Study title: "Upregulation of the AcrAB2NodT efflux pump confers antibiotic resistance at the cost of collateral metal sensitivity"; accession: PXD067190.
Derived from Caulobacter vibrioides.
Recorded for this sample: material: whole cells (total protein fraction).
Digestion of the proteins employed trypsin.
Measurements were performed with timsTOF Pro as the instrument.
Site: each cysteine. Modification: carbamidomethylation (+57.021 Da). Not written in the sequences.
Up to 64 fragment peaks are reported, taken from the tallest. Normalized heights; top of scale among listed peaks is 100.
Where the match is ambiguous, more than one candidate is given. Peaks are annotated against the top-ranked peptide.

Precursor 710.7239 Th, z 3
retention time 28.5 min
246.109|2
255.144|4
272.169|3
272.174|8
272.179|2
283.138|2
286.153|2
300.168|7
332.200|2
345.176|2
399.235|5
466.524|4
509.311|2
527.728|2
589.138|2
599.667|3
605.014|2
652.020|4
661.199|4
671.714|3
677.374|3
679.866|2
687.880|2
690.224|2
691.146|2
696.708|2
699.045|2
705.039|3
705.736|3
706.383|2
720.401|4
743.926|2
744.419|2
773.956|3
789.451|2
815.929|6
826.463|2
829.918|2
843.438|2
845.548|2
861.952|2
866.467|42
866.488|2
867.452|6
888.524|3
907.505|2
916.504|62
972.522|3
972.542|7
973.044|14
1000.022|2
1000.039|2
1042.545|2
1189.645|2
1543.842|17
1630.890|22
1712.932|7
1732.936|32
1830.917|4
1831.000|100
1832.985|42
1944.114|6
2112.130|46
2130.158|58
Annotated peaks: 1831.000 -> y18+, 2130.158 -> p+, 866.467 -> y17++, 1630.890 -> y16+, 1543.842 -> y15+, 973.044 -> y19++ isotope, 272.174 -> a2+, 300.168 -> b2+, 972.542 -> y19++, 815.929 -> y16++, 1944.114 -> y19+, 399.235 -> b3+, 705.039 -> p-NH3+++, 888.524 -> y8+, 907.505 -> y18-NH3++, 345.176 -> internal VTSG, 789.451 -> y7+, 861.952 -> b17-NH3++, 246.109 -> internal TSG, 743.926 -> y14++
Best match: WLVTSGLNAGDKVIVEGLMK - fairly confident, 90%
Molecular formula: C96H160N24O28S; Bonds covered: 8 of 19; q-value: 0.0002; Residues the ladder does not order: L7-K12, I14-K20